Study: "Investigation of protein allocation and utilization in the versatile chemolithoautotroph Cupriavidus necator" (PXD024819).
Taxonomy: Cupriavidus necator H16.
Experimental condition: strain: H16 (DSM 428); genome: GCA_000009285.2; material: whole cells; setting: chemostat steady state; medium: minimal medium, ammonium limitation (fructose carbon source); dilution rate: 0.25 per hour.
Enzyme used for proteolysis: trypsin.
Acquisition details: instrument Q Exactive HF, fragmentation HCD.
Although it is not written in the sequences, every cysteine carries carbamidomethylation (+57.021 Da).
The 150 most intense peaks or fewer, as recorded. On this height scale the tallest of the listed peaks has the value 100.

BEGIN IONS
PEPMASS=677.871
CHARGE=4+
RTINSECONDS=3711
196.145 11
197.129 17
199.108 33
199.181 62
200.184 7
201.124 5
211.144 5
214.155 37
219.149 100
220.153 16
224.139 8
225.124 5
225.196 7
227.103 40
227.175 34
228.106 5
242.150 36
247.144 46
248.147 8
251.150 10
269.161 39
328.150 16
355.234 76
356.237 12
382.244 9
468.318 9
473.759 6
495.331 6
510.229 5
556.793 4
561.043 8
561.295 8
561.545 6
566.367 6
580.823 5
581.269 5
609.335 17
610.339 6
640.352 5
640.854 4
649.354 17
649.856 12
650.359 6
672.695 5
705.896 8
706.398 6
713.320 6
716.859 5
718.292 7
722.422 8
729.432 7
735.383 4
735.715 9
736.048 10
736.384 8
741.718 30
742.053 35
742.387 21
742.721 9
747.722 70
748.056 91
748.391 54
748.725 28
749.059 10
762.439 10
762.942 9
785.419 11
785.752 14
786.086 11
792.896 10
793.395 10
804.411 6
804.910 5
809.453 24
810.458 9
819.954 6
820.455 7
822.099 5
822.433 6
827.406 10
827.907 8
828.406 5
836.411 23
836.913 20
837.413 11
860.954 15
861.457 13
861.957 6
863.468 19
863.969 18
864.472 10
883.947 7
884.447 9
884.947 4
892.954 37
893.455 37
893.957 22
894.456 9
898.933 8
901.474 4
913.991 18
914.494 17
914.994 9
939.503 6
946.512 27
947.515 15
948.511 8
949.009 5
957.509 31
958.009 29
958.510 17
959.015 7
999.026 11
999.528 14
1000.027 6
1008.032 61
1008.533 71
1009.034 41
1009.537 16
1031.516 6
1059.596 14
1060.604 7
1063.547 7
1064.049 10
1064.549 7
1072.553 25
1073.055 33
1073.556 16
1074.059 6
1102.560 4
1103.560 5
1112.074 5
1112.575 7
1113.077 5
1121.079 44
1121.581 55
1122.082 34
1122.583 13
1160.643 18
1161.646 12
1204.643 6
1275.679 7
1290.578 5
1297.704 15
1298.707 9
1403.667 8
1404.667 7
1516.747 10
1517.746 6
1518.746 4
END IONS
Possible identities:
1. LLQLPETSTSDLLHTLHSLGYLTR	99%
Chemical formula: C121H198N32O38
Monoisotopic mass: 2707.4545 Da
Bonds covered: 18 of 23
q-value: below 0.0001
Source protein: IclR family transcriptional regulator (H16_B0412, Q0K463)
Precursor neutral mass: 2707.455 Da
Order not shown by the fragments: G20-R24
Fragment assignments:
PE-28 internal: 199.108
a2: 199.181
a2 13C: 200.184
SL internal: 201.124
LP internal: 211.144
LQ-28 internal: 214.155
PE internal: 227.103
b2: 227.175
PE internal 13C: 228.106
LQ internal: 242.150
LH internal: 251.150
PET internal: 328.150
b3: 355.234
b3 13C: 356.237
b4: 468.318
y8^2+: 473.759
y10^2+: 580.823
y5: 609.335
y5 13C: 610.339
y11-18^2+: 640.352
y11-18^2+ 13C: 640.854
y11^2+: 649.354
y11^2+ 13C: 649.856
y11^2+ 13C2: 650.359
y12^2+: 705.896
y12^2+ 13C: 706.398
y6: 722.422
y20^3+: 747.722
y20^3+ 13C: 748.056
y20^3+ 13C2: 748.391
y20^3+ 13C3: 748.725
y13^2+: 762.439
y13^2+ 13C: 762.942
y21^3+: 785.419
y21^3+ 13C: 785.752
y21^3+ 13C2: 786.086
y7: 809.453
y7 13C: 810.458
y14^2+: 819.954
y14^2+ 13C: 820.455
y15^2+: 863.468
y15^2+ 13C: 863.969
y15^2+ 13C2: 864.472
y16^2+: 913.991
y16^2+ 13C: 914.494
y16^2+ 13C2: 914.994
y8: 946.512
y8 13C: 947.515
y8 13C2: 948.511
y17^2+: 957.509
y17^2+ 13C: 958.009
y17^2+ 13C2: 958.510
y17^2+ 13C3: 959.015
y18-18^2+: 999.026
y18-18^2+ 13C: 999.528
y18-18^2+ 13C2: 1000.027
y18^2+: 1008.032
y18^2+ 13C: 1008.533
y18^2+ 13C2: 1009.034
y18^2+ 13C3: 1009.537
y9: 1059.596
y9 13C: 1060.604
y19-18^2+: 1063.547
y19-18^2+ 13C: 1064.049
y19-18^2+ 13C2: 1064.549
y19^2+: 1072.553
y19^2+ 13C: 1073.055
y19^2+ 13C2: 1073.556
y19^2+ 13C3: 1074.059
y20-18^2+: 1112.074
y20-18^2+ 13C: 1112.575
y20-18^2+ 13C2: 1113.077
y20^2+: 1121.079
y20^2+ 13C: 1121.581
y20^2+ 13C2: 1122.082
y20^2+ 13C3: 1122.583
y10: 1160.643
y10 13C: 1161.646
y11: 1297.704
y11 13C: 1298.707